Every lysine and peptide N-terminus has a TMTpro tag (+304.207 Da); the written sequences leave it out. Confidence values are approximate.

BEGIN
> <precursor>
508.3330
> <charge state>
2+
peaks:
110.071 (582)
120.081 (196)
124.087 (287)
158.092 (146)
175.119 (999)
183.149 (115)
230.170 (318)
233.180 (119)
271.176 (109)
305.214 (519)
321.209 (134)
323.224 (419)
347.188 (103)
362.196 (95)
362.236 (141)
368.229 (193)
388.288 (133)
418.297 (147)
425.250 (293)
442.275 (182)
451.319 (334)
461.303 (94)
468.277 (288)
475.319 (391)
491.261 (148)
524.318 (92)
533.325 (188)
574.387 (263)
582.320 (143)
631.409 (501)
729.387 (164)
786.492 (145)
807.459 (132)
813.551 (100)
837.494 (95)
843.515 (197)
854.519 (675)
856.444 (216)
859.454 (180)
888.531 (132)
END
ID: GLVGPLR (98%)
Modifications: only the fixed ones; Elemental formula: C40[13C]7H83N11[15N]2O11; Calculated monoisotopic mass: 1014.6511 Da; Explained intensity: 39%
Annotation: 158.092 = y1-NH3 | 175.119 = y1 | 271.176 = y5++ | 305.214 = intact tag | 362.236 = b1 | 368.229 = y3-NH3 | 425.250 = y4-NH3 | 442.275 = y4 | 475.319 = b2 | 524.318 = y5-NH3 | 574.387 = b3 | 631.409 = b4

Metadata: The sample analysed here came from Mus musculus. The sample: strain: C57BL/6J; genotype: wild type; mixed in run: ages 6, 15, 24 and 30 months. Peptides were generated by digestion with trypsin. Data were collected on Orbitrap Fusion Lumos.